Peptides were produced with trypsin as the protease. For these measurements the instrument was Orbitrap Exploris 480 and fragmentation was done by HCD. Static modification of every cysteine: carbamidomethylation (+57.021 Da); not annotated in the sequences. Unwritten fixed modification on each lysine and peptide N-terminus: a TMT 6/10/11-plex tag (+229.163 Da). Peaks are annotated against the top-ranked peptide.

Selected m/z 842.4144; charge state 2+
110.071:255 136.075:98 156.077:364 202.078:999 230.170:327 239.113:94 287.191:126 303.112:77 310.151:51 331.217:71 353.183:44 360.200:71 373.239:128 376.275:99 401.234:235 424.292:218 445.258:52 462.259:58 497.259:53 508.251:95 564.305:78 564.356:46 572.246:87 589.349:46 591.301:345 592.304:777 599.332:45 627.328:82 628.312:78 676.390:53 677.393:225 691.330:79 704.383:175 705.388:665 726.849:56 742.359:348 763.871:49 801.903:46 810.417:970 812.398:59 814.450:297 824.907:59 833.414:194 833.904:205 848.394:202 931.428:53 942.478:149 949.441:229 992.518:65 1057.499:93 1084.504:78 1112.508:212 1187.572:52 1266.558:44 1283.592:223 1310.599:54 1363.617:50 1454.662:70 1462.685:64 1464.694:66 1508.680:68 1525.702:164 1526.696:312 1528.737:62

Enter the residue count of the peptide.
A total of 15 residues.

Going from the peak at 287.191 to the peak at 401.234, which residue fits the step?
Spacing 114.043 -> asparagine (N), residue mass 114.043.

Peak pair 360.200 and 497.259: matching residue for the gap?
The step is 137.059; histidine (H) has residue mass 137.059 and matches it.

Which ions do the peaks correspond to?
- y4, 360.200
- y5 +H, 497.259
- y8 +SAS, 742.359
- y11 +SLN[Deamidated], 1057.499
- y13 +PE, 1283.592
- b1 +G, 287.191
- b2 +N, 401.234
- b4 +PE, 627.328
- b7 +SLN[Deamidated], 942.478
- b10 +SAS, 1187.572
- b12++ +HG, 691.330
- b13++ +A, 726.849
- y13-NH3, 1266.558
- b6-NH3, 810.417
- a2, 373.239
- a4, 599.332
- prec-H2O++, 833.414
- prec-NH3++, 833.904
- imm(H), 110.071
- whole tag, 230.170

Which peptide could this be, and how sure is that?
1. GNPESLN[Deamidated]SASHGAGR 0.98

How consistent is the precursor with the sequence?
Calculation gives m/z 842.4160, hence an error of -1.9 ppm.